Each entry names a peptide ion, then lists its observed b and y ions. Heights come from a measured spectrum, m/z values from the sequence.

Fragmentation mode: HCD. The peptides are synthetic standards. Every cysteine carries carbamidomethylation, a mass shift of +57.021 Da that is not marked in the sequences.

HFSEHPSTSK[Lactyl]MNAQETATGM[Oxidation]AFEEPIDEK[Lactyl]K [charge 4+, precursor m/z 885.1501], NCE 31
147.1128 49 y1
285.1346 20 b2
319.6377 4 b5++
347.2289 30 y2
352.6949 5 y5++
368.1641 1 b6++
401.2213 20 y6++
411.6801 4 b7++
476.2715 10 y3
501.2092 9 b4
505.7200 4 b9++
509.5613 23 b13+++
552.2474 3 b14+++
591.2985 21 y4
595.2617 11 b15+++
603.7981 1 y9++
605.7780 18 b10++
628.9442 3 b16+++
638.2681 11 b5
671.2982 17 b11++
704.3825 8 y5
705.3130 7 b19+++
712.8344 4 y11++
728.3197 18 b12++
741.3450 2 y12++
763.8383 27 b13++
791.8689 5 y13++
801.4352 100 y6
822.3529 1 b7
827.8676 26 b14++
892.3889 30 b15++
930.4778 40 y7
942.4326 3 y16++
942.9127 1 b16++
967.4440 3 y25+++
978.4313 4 b17++
1010.4326 4 b9
1021.4429 5 b27+++
1028.9551 6 b18++
1057.4658 21 b19++
1059.5204 22 y8
1099.0020 3 y19++
1130.9835 17 b20++
1166.5021 21 b21++
1206.5889 13 y9
1210.5487 3 b10
1277.6260 4 y10
1341.5892 1 b11
1369.0789 6 b24++
1455.6321 7 b12
1481.6829 3 y12
1582.7305 8 y13
1583.7131 1 y27++
1653.7676 1 y14
1884.8181 1 b16

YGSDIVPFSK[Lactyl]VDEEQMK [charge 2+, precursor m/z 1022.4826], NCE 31
147.1128 8 y1
221.0921 5 b2
278.1533 1 y2
308.1241 3 b3
406.2119 1 y3
423.1510 17 b4
535.2545 4 y4
536.2351 23 b5
583.2739 1 y9++
635.3035 11 b6
664.2971 9 y5
705.3345 11 y11++
732.3563 1 b7
754.8687 2 y12++
779.3240 8 y6
878.3924 7 y7
879.4247 1 b8
949.4299 1 b16++
966.4567 1 b9
1078.5085 6 y8
1165.5405 8 y9
1312.6089 4 y10
1409.6617 100 y11
1508.7301 11 y12
1509.7108 5 b13
1823.8732 1 y15

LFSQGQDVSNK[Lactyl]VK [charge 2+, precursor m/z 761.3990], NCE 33
147.1128 15 y1
246.1812 11 y2
261.1598 45 b2
348.1918 10 b3
446.2973 14 y3
560.3402 13 y4
647.3723 65 y5
746.4407 29 y6
861.4677 49 y7
989.5262 15 y8
1046.5476 100 y9
1174.6062 12 y10
1261.6383 59 y11
1408.7067 4 y12

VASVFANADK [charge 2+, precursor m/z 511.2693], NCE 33
147.1128 17 y1
171.1128 57 b2
258.1448 32 b3
262.1397 9 y2
333.1768 11 y3
447.2198 23 y4
461.7351 2 y9++
518.2569 36 y5
665.3253 100 y6
764.3937 21 y7
851.4258 83 y8
922.4629 50 y9

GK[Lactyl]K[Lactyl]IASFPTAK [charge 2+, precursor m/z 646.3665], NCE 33
147.1128 11 y1
218.1499 14 y2
258.1448 45 b2
319.1976 6 y3
416.2504 100 y4
458.2609 87 b3
517.7977 6 y9++
563.3188 21 y5
571.3450 4 b4
617.8557 4 y10++
642.3821 1 b5
650.3508 32 y6
721.3879 97 y7
834.4720 84 y8
1034.5880 71 y9

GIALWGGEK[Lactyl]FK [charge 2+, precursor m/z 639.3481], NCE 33
147.1128 8 y1
171.1128 52 b2
242.1499 88 b3
294.1812 10 y2
355.2340 8 b4
462.2347 4 y7++
494.2973 18 y3
541.3133 5 b5
598.3348 1 b6
623.3399 4 y4
680.3614 19 y5
737.3828 100 y6
923.4622 96 y7
984.5149 1 b9
1036.5463 20 y8
1107.5834 19 y9

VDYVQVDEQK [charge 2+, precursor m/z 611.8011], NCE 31
147.1128 100 y1
215.1026 73 b2
275.1714 20 y2
373.6876 3 y6++
378.1660 69 b3
404.2140 24 y3
423.2218 1 y7++
477.2344 5 b4
504.7535 1 y8++
519.2409 32 y4
605.2930 5 b5
618.3093 46 y5
746.3679 79 y6
819.3883 2 b7
845.4363 47 y7
948.4309 5 b8
1008.4996 30 y8
1123.5266 16 y9

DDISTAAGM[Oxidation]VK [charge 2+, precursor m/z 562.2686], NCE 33
147.1128 39 y1
231.0612 43 b2
246.1812 5 y2
296.6598 2 y6++
344.1452 20 b3
390.6996 3 y8++
393.2166 5 y3
431.1772 19 b4
450.2381 27 y4
521.2752 41 y5
592.3123 43 y6
693.3600 45 y7
780.3920 100 y8
893.4761 7 y9

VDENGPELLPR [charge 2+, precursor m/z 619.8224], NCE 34
175.1190 20 y1
215.1026 63 b2
272.1717 97 y2
344.1452 12 b3
362.7213 12 y6++
385.2558 50 y3
391.2320 4 y7++
498.3398 41 y4
515.2096 5 b5
627.3824 12 y5
724.4352 82 y6
781.4567 100 y7
895.4996 61 y8
1024.5422 31 y9
1139.5691 35 y10

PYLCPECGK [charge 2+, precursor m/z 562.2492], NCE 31
147.1128 68 y1
204.1343 18 y2
261.1234 78 b2
364.1649 35 y3
374.2074 21 b3
375.6491 1 y6++
432.1911 5 y7++
590.2603 100 y5
750.2909 53 y6
863.3750 40 y7
920.3641 3 b7
1026.4384 30 y8

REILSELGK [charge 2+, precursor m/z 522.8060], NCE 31
147.1128 52 y1
204.1343 96 y2
256.6632 1 b4++
267.1501 2 y5++
286.1510 4 b2
300.1792 2 b5++
317.2183 39 y3
380.2342 1 y7++
399.2350 5 b3
421.2425 1 b7++
446.2609 6 y4
512.3191 10 b4
533.2930 8 y5
599.3511 11 b5
646.3770 3 y6
728.3937 100 b6
759.4611 3 y7
841.4778 47 b7
888.5037 1 y8
898.4993 38 b8

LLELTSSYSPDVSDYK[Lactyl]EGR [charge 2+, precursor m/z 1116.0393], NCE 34
175.1190 23 y1
227.1754 37 b2
232.1404 21 y2
356.2180 53 b3
361.1830 7 y3
469.3021 7 b4
561.2991 10 y4
570.3497 5 b5
724.3624 55 y5
839.3893 8 y6
926.4214 26 y7
1025.4899 36 y8
1140.5167 8 y9
1237.5696 100 y10
1324.6016 72 y11
1487.6649 36 y12
1574.6969 30 y13
1661.7289 32 y14
1762.7766 22 y15
1875.8607 5 y16